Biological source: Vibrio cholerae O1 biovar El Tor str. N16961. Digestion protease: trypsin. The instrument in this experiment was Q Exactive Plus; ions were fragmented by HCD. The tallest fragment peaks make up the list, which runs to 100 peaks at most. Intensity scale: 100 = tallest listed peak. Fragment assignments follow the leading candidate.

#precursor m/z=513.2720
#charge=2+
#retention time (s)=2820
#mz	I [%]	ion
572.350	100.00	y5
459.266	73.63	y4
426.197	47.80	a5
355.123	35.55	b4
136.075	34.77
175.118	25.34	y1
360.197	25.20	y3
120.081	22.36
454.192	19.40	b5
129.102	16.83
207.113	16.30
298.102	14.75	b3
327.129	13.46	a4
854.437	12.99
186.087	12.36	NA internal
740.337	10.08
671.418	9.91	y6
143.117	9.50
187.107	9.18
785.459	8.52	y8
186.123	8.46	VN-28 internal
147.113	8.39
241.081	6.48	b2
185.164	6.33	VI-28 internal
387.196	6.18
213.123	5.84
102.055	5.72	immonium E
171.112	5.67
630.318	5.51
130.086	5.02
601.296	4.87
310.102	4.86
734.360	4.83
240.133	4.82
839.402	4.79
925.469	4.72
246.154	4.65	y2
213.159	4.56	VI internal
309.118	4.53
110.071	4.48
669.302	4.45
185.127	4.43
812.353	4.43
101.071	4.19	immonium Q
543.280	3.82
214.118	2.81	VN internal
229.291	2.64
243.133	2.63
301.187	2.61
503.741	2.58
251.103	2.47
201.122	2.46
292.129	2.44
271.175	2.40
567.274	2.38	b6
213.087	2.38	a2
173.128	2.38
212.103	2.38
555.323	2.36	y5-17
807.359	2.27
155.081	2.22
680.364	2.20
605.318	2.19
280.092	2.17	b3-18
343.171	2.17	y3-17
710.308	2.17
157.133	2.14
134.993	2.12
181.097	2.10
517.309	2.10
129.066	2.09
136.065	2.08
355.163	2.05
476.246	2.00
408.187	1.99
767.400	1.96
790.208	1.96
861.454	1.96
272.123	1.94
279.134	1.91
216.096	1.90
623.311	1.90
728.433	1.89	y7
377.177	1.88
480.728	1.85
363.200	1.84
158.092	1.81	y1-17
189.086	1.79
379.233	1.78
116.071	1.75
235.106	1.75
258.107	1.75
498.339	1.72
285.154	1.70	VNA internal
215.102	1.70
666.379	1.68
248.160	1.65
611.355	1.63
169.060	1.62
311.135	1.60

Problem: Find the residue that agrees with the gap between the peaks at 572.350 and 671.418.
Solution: That is a gap of 99.068, so it matches valine (V) (residue mass 99.068).

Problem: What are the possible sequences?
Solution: {"[Gln->pyro-Glu]-QEGGVIVNAR": "99%"}

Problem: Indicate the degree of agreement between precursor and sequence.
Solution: The computed m/z is 513.2724; the error is therefore -0.7 ppm.

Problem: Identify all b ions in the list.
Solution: b2, b3, b4, b5 and b6.

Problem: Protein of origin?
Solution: FlgO domain-containing protein (VC_2207, Q9KQ00), residues 157 to 166.

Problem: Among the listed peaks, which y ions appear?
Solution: y1, y2, y3, y4, y5, y6, y7 and y8.